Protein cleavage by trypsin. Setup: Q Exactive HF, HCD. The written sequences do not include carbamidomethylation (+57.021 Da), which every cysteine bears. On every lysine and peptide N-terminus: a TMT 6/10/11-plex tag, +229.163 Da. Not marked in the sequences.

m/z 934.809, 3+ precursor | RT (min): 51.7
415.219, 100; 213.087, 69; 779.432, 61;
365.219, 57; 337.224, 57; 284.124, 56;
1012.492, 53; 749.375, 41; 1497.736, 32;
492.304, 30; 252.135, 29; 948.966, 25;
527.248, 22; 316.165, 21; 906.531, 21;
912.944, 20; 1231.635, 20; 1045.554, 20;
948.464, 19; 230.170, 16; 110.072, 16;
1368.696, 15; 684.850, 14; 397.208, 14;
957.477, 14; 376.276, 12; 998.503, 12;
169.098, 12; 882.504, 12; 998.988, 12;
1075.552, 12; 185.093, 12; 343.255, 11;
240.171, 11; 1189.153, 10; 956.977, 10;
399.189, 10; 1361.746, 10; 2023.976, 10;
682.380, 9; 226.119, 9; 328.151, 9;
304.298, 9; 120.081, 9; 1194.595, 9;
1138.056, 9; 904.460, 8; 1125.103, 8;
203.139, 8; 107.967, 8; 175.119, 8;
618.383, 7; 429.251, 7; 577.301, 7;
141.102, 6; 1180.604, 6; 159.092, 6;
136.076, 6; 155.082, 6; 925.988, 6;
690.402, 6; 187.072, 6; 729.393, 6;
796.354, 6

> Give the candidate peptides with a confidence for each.
LFQTYYWHEPTEAQPPGIPDAL (99%)

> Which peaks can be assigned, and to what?
110.072 Imm-H; 120.081 Imm-F; 136.076 Imm-Y; 155.082 int(PG); 159.092 Imm-W; 185.093 int(PD-CO); 187.072 int(DA); 203.139 y2; 213.087 int(PD); 226.119 int(QP); 230.170 whole tag; 252.135 int(PPG); 284.124 int(PDA); 328.151 int(EPT); 343.255 b1; 365.219 int(PPGI); 397.208 y4-H2O; 399.189 int(PTEA); 415.219 y4; 527.248 int(PTEAQ); 577.301 int(PPGIPD); 618.383 b3; 682.380 y7; 684.850 b8²⁺; 749.375 b9²⁺; 779.432 y8; 912.944 b12²⁺; 948.464 b13²⁺; 948.966 b13²⁺+i; 1012.492 b14²⁺; 1045.554 b6; 1138.056 b17²⁺; 1194.595 b18²⁺; 1231.635 b7; 1368.696 b8; 1497.736 b9; 2023.976 b14

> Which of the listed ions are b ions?
b1, b3, b6, b7, b8, b9, b12, b13, b14, b17 and b18.

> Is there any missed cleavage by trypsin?
The peptide contains none.

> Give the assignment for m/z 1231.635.
For m/z 1231.635, the assignment is b7: the first 7 residues (LFQTYYW), charge 1+.

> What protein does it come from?
Serine/threonine-protein kinase/endoribonuclease IRE1 (Ern1, A0A0G2K2H4), residues 956 to 977; the same sequence is also encoded elsewhere (other genes: 1).